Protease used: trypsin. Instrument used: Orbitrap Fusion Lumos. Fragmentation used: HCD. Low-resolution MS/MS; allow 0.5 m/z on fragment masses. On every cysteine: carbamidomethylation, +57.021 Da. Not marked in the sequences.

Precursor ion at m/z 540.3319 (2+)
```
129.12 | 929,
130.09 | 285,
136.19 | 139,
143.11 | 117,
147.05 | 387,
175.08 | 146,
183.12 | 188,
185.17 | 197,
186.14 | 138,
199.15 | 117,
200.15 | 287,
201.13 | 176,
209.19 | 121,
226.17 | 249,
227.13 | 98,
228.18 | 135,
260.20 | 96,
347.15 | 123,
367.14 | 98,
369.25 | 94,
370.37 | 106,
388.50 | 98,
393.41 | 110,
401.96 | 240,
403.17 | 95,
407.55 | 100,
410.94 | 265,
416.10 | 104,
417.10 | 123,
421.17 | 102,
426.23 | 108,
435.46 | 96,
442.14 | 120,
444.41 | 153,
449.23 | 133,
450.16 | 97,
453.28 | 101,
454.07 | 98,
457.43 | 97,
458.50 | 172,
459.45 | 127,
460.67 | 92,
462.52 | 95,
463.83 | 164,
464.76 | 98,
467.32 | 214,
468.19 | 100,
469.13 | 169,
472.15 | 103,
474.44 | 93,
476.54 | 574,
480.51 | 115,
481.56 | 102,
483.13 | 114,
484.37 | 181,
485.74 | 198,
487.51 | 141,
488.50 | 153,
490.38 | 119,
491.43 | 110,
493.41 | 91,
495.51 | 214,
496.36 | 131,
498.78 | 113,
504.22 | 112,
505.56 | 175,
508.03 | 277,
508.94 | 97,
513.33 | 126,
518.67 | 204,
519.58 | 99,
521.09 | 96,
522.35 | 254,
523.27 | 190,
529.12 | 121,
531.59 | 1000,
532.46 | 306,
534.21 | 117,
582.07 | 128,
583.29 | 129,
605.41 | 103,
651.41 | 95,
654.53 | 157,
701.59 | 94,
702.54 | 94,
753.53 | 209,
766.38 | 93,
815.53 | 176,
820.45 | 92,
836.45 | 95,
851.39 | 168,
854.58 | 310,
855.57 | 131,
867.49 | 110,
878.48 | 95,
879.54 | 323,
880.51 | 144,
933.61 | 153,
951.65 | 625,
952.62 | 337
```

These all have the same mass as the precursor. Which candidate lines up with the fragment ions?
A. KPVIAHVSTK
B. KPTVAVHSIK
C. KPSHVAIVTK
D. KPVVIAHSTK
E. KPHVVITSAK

The answer is B.

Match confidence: almost certain
Fragment assignments: precursor-H2O 2+ (531.59); y1-H2O (129.12); y9 (951.65); y9 2+ (476.54); y1 (147.05); y9 isotope (952.62); y8 (854.58); b2 (226.17); y7 (753.53); y4 (484.37); y6 (654.53); b9 (933.61); y8 isotope (855.57); b2-NH3 (209.19); y2 (260.20); b8 (820.45)